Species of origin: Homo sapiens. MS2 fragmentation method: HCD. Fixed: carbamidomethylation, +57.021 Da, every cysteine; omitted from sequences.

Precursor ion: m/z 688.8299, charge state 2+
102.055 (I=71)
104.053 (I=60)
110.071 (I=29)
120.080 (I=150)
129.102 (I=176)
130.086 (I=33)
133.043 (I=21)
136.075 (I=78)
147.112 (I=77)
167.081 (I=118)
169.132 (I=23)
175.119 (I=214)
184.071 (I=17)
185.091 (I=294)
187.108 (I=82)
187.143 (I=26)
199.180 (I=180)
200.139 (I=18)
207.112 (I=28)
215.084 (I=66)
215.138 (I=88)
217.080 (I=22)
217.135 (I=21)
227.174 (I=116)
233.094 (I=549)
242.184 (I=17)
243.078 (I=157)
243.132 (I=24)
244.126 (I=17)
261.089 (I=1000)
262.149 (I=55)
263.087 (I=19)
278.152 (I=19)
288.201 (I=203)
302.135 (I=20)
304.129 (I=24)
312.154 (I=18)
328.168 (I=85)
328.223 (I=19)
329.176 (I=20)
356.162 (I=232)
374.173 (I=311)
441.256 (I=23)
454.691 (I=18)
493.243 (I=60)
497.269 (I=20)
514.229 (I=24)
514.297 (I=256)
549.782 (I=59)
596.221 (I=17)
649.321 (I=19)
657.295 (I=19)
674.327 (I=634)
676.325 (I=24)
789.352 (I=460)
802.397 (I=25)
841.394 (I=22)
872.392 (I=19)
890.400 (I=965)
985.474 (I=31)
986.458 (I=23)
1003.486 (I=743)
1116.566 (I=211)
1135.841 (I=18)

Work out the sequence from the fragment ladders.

Taking the precursor at m/z 688.8299 with its charge of 2+, we get a neutral mass of 1375.645 Da.

The y ions, taken from the C-terminus, build up from water plus a proton (19.018):
y1 175.119: +156.101 = R
y2 288.201: +113.082 = L/I
y4 514.297: +226.096 = possibly E + P
y5 674.327: +160.030 = C(+57.02)
y6 789.352: +115.025 = D
y7 890.400: +101.048 = T
y8 1003.486: +113.086 = L/I
y9 1116.566: +113.080 = L/I
Last y ion to MH+: 260.09 = possibly E + M

We read the b series from the N-terminus, starting from a proton (1.007):
b2 261.089: +260.082 = possibly E + M
b3 374.173: +113.084 = L/I

Sequence with mass gaps: <260.082>LLTDC<226.096>LR. Mass does not tell L from I, so L stands for either.

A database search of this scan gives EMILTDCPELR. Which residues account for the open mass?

EM weighs 260.083, for the gap of 260.082.
PE weighs 226.095, for the gap of 226.096.
The whole peptide comes to 1375.648 Da, against 1375.645 measured.

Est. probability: 99%
Fragment assignments: 102.055 a(1); 104.053 imm(M); 133.043 imm(C(cam)); 175.119 y(1); 187.143 int LT-CO; 199.180 int IL-CO; 215.138 int LT; 217.080 int TD; 227.174 int IL; 233.094 a(2); 243.078 b(2)-H2O; 243.132 int EL; 261.089 b(2); 288.201 y(2); 328.223 int ILT; 356.162 b(3)-H2O; 374.173 b(3); 493.243 y(8)-H2O++; 497.269 y(4)-NH3; 514.297 y(4); 549.782 y(9)-H2O++; 657.295 y(5)-NH3; 674.327 y(5); 789.352 y(6); 872.392 y(7)-H2O; 890.400 y(7); 985.474 y(8)-H2O; 986.458 y(8)-NH3; 1003.486 y(8); 1116.566 y(9)